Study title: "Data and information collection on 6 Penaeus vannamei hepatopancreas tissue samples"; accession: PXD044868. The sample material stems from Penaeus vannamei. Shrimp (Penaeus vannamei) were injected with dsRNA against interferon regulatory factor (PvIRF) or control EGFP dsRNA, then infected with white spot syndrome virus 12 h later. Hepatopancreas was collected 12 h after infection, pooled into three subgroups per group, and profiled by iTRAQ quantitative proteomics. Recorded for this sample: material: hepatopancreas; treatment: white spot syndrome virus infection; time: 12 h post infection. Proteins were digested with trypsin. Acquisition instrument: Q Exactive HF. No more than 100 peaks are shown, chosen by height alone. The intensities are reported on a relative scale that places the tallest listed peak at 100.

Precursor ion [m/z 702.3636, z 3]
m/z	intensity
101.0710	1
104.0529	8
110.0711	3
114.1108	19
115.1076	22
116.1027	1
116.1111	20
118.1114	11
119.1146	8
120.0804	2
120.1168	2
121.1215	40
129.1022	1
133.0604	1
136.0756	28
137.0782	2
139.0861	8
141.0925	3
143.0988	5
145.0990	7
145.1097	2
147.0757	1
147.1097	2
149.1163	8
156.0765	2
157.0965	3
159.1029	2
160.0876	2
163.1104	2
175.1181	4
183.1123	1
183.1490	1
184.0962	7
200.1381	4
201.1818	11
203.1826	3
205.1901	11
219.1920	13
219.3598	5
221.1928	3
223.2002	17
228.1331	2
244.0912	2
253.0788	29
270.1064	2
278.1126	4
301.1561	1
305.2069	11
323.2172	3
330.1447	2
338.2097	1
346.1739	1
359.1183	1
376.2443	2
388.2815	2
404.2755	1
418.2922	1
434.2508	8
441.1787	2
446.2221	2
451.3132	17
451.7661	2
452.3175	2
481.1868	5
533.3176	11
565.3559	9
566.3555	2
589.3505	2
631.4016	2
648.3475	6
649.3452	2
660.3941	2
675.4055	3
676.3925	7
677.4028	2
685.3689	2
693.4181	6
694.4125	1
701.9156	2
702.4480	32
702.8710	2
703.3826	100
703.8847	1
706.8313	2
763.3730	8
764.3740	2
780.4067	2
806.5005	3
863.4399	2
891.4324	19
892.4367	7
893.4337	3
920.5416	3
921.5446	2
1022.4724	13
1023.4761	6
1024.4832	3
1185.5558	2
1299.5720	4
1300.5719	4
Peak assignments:
451.3132 → y1
565.3559 → y2
693.4181 → y3
806.5005 → y4
920.5416 → y5
434.2508 → b1
533.3176 → b2
648.3475 → b3
763.3730 → b4
891.4324 → b5
1022.4724 → b6
1299.5720 → b8
675.4055 → y3-H2O
676.3925 → y3-NH3
863.4399 → a5
359.1183 → internal DDQ
101.0710 → imm(Q)
104.0529 → imm(M)
136.0756 → imm(Y)
114.1108 → reporter
115.1076 → reporter
116.1027 → reporter
116.1111 → reporter
118.1114 → reporter
119.1146 → reporter
120.1168 → reporter
121.1215 → reporter
137.0782 → imm(Y) isotope
452.3175 → y1 isotope
566.3555 → y2 isotope
649.3452 → b3 isotope
764.3740 → b4 isotope
892.4367 → b5 isotope
893.4337 → b5 2nd isotope
921.5446 → y5 isotope
1023.4761 → b6 isotope
1024.4832 → b6 2nd isotope
1300.5719 → b8 isotope
Candidate: (itraq8)-EVDDQMYNIQNK(itraq8)
Confidence: 0.99
Next best: none in contention
Modified residues: an iTRAQ 8-plex tag on the N-terminus and an iTRAQ 8-plex tag on K12; Formula: C76[13C]14H145N23[15N]2O30S; Mass error: -1.5 ppm; Backbone bonds with an ion: 11 of 11; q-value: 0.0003; Protein match: Tubulin beta chain (C7M84_018077, A0A423SID4); Residues: 330-341; Taxon: Penaeus vannamei; Precursor neutral mass: 2104.069 Da; Order taken from the database: none